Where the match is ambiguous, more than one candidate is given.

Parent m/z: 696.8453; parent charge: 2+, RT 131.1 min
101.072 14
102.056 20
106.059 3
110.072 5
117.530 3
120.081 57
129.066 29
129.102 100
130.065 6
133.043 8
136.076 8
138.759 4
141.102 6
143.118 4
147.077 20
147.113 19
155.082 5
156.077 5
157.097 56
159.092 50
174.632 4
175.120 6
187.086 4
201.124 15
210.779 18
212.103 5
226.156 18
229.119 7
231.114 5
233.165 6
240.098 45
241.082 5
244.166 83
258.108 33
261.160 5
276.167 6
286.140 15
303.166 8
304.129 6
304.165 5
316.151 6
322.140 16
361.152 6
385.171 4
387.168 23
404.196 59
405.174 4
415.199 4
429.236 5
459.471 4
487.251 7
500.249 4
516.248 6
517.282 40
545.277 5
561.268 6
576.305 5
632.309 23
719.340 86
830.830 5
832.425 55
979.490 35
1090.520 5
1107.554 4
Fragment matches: {"y1+ +K": 147.113, "y2+ +P": 244.166, "y3+ +C[+57.0215]": 404.196, "y4+ +I": 517.282, "y5+ +D": 632.309, "y6+ +S": 719.340, "y7+ +I": 832.425, "y8+ +F": 979.490, "y9+ +Q": 1107.554, "b2+ +GV": 157.097, "b3+ +E": 286.140, "b5+ +QF": 561.268, "y2-H2O+": 226.156, "y3-NH3+": 387.168, "y9-NH3+": 1090.520, "y9-H2O++": 545.277, "a2+": 129.102, "int IS": 201.124, "int VE": 229.119, "int FI-CO": 233.165, "int EQ-H2O": 240.098, "int EQ": 258.108, "int FI": 261.160, "int ISD": 316.151, "int ISDI": 429.236, "Q immonium": 101.072, "E immonium": 102.056, "F immonium": 120.081, "C(cam) immonium": 133.043}
Putative peptide: GVEQFISDIC[+57.0215]PK (very high)
Chemical formula: C61H97N15O20S
Calculated mass: 1391.6755 Da
Explained intensity: 75%
Bonds covered: 10 of 11
From protein: CD9 antigen (CD9, P21926)
Residues: 158-169
Cleavage: one end was not made by the enzyme

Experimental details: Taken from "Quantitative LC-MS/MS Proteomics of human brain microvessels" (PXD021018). The sample derives from Homo sapiens. Sample details: material: brain microvessels; extract: tryptic peptides (FASP). The proteins had been digested by trypsin. Fragment spectra were generated by HCD and measured on Q Exactive HF.